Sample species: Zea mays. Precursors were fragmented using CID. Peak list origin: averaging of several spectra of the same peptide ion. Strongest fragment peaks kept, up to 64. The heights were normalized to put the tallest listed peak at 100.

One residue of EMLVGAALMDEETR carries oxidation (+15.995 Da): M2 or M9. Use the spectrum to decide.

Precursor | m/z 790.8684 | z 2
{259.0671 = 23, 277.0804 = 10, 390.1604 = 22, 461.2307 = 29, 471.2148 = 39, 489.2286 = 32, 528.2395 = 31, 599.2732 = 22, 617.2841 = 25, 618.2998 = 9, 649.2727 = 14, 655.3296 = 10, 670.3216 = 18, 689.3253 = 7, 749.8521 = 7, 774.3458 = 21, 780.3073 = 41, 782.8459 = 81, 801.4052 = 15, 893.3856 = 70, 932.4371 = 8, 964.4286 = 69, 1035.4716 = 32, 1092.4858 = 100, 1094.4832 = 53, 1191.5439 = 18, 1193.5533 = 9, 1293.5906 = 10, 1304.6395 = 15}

The location is M2: EM(+15.99)LVGAALMDEETR. Ion(s) y7 at 893.3856, y8 at 964.4286 and y10 at 1092.4858: match for M2, no match for M9.

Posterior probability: 99%
Peak labels:
1092.4858: y10
893.3856: y7
964.4286: y8
780.3073: y6
471.2148: b4-H2O
489.2286: b4
1035.4716: y9
528.2395: b5-H2O
461.2307: a4
617.2841: b6
259.0671: b2-H2O
599.2732: b6-H2O
390.1604: b3
1191.5439: y11
670.3216: b7-H2O
1304.6395: y12
801.4052: b8
649.2727: y5
277.0804: b2
932.4371: b9